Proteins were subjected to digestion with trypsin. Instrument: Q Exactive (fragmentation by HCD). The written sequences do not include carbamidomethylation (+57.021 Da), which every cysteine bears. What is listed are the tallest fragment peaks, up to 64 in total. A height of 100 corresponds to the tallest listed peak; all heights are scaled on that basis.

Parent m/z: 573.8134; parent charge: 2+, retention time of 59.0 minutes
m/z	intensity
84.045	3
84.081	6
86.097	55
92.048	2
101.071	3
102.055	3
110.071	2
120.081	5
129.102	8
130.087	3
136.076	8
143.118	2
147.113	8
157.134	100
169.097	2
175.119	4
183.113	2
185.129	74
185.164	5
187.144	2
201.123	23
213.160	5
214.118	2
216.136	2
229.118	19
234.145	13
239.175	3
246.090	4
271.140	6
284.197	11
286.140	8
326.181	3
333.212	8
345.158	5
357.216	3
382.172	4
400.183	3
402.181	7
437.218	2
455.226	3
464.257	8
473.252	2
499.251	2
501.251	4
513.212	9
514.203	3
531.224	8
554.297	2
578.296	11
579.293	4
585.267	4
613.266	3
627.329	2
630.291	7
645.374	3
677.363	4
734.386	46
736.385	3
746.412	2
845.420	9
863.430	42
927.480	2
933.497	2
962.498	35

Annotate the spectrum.
a2: 157.134
b2: 185.129
L/I immonium: 86.097
y7: 734.386
y8: 863.430
y9: 962.498
int(VE-CO): 201.123
int(VE): 229.118
y2: 234.145
y5: 578.296
b3: 284.197
y8-H2O: 845.420
y1: 147.113
y3: 333.212
int(VEG): 286.140
y4: 464.257
y1-H2O: 129.102
int(GVNM): 402.181
K-NH3 immonium: 84.081
int(GVN): 271.140
int(VNM): 345.158
int(IV-CO): 185.164
int(IV): 213.160
int(NM): 246.090
y6: 677.363
E immonium: 102.055
y1-NH3: 130.087
int(EGVN): 400.183
E-H2O immonium: 84.045
int(VN): 214.118
y2-H2O: 216.136

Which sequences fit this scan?
AIVEGVNMVSK
Match confidence: confident

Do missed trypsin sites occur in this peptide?
No, none.

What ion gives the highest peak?
Peak at m/z 157.134, assigned a2: the first 2 residues (AI), charge 1+, minus CO.

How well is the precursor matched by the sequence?
A theoretical m/z of 573.8130 puts the error at +0.7 ppm.

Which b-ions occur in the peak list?
b2 and b3.